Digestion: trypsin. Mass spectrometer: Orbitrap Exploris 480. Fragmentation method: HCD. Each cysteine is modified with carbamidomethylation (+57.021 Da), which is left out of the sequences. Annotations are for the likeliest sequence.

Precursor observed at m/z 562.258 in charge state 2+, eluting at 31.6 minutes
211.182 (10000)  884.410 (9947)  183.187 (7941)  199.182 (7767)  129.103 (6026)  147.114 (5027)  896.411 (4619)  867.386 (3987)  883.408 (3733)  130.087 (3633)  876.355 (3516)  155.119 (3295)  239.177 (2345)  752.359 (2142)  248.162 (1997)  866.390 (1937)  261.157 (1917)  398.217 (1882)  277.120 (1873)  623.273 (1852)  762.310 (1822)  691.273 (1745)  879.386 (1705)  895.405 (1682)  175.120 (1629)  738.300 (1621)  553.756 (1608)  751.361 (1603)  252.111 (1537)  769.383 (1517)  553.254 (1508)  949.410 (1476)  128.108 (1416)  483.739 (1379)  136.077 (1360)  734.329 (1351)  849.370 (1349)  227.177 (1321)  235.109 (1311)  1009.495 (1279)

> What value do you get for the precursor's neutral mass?
The neutral mass is 1122.501 Da, from (m/z − 1.00728) × 2.

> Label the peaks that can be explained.
y1 (147.114), y2 (248.162), y8²⁺ (483.739), b5 (691.273), b6 (762.310), b7 (876.355), y1-H2O (129.103), y1-NH3 (130.087), a2 (277.120), p-H2O²⁺ (553.254), p-H2O²⁺ M+1 (553.756)

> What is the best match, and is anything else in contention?
  (ac)-DFDRDANTK [0.85]

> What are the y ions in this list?
y1, y2 and y8.

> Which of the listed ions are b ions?
b5, b6 and b7.

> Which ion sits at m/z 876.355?
The peak at m/z 876.355 belongs to b7, i.e. the first 7 residues (DFDRDAN), charge 1+.

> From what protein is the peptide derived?
Vanin C-terminal domain-containing protein (A0A8R2M9T4), residues 402 to 410.